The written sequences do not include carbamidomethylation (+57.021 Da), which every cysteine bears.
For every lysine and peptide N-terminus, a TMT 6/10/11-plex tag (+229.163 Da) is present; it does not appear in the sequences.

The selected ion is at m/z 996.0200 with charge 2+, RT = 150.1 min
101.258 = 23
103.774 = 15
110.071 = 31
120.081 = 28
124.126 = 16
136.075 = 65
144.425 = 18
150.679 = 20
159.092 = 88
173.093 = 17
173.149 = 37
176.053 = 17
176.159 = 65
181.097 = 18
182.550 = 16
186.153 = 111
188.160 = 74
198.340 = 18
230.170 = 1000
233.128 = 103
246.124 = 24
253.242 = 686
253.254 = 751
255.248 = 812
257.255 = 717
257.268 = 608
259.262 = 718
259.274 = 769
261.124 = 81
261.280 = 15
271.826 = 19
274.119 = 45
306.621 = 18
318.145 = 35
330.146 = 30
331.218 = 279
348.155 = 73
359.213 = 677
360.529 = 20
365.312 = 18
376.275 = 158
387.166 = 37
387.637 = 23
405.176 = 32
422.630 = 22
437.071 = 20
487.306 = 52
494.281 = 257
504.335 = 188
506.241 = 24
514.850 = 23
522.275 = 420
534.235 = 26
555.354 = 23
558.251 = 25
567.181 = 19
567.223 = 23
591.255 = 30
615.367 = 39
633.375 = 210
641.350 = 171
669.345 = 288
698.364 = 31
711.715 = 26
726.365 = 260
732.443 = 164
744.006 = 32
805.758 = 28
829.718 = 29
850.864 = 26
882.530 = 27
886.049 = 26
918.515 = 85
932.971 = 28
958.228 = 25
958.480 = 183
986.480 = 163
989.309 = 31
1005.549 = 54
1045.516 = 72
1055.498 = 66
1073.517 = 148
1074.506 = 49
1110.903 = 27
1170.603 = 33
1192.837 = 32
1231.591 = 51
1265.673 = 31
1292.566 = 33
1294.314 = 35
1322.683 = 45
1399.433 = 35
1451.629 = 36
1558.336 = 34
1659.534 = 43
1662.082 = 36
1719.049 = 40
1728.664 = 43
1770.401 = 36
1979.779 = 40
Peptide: EYFGPYSWVEQK
Confidence: 0.99
Modifications: only the fixed ones
Formula: C90[13C]8H137N17[15N]2O25
Monoisotopic mass: 1990.0242 Da
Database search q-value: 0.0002
Source protein: GPR158/179 extracellular domain-containing protein (MGAL_10B008143, A0A8B6F1F9)
Species: Mytilus galloprovincialis
Residues the ladder does not order: P5-Y6
Interpreted peaks:
120.081,imm F
136.075,imm Y
159.092,imm W
230.170,tag ion
318.145,int. GPY
330.146,int. PYS-H2O
331.218,a(1)
348.155,int. PYS
359.213,b(1)
376.275,y(1)
405.176,int. GPYS
487.306,y(2)-NH3
494.281,a(2)
504.335,y(2)
522.275,b(2)
534.235,int. PYSW
615.367,y(3)-H2O
633.375,y(3)
641.350,a(3)
669.345,b(3)
726.365,b(4)
732.443,y(4)
918.515,y(5)
958.480,a(6)
986.480,b(6)
1005.549,y(6)
1045.516,a(7)
1055.498,b(7)-H2O
1073.517,b(7)
1265.673,y(8)
1322.683,y(9)

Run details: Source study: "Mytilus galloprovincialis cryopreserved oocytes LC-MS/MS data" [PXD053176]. The sample under study is from Mytilus galloprovincialis. Enzymatic digestion was performed using trypsin. What were the spectra measured on? LTQ Orbitrap Elite.